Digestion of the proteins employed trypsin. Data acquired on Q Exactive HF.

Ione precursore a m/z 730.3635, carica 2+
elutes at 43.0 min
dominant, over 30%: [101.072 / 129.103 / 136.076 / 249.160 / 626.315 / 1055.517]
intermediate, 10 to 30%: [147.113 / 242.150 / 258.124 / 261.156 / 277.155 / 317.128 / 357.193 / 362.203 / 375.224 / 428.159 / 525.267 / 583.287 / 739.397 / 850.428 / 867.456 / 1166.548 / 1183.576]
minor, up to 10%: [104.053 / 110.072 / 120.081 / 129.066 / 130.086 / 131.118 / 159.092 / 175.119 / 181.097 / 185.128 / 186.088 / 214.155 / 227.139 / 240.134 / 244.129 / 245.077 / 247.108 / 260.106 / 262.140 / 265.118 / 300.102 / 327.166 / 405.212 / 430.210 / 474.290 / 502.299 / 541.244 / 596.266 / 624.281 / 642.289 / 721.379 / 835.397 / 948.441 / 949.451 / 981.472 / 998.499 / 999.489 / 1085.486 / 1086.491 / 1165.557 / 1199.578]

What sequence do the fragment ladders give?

The precursor has m/z 730.3635 and charge 2+, which gives a neutral mass of 1458.712 Da.

The y-ion series, read from the C-terminus, with a start of 19.018 (water plus a proton):
y1 147.113: +128.095 = K
y2 261.156: +114.043 = N
y3 362.203: +101.047 = T
y4 525.267: +163.064 = Y
y5 626.315: +101.048 = T
y6 739.397: +113.082 = L/I
y7 867.456: +128.059 = Q
y8 998.499: +131.043 = M
y9 1055.517: +57.018 = G
y10 1183.576: +128.059 = Q
Between the last y ion and the whole peptide (MH+): 276.14 = a gap consistent with L/I + Y

b series, N-terminal residue first, counted from a proton (1.007):
b2 277.155: +276.148 = a gap consistent with L/I + Y
b3 405.212: +128.057 = Q
b ion 1199.578: +794.366 = a stretch of undetermined residues
Gap from the last b ion to MH+ - H2O: 242.13 = a gap consistent with E + L/I, or K + N

That gives <gap 276.148>QGMQLTYTNK; these steps do not settle the rest. Each L may be isoleucine.

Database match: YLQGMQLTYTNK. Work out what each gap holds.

276.148: YL, 276.147 by calculation
Calculated mass 1458.718 Da; observed 1458.712 Da.

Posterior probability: 0.99
Peak identities:
101.072 → Imm-Q
104.053 → Imm-M
129.103 → y1-H2O
130.086 → y1-NH3
136.076 → Imm-Y
147.113 → y1
186.088 → int. QG
214.155 → int. LQ-CO
242.150 → int. LQ
244.129 → y2-NH3
247.108 → int. TY-H2O
249.160 → a2
260.106 → int. MQ
261.156 → y2
265.118 → int. TY
277.155 → b2
317.128 → int. QGM
362.203 → y3
405.212 → b3
430.210 → int. LQGM
525.267 → y4
583.287 → y10-H2O++
626.315 → y5
739.397 → y6
850.428 → y7-NH3
867.456 → y7
981.472 → y8-NH3
998.499 → y8
1055.517 → y9
1165.557 → y10-H2O
1166.548 → y10-NH3
1183.576 → y10
1199.578 → b10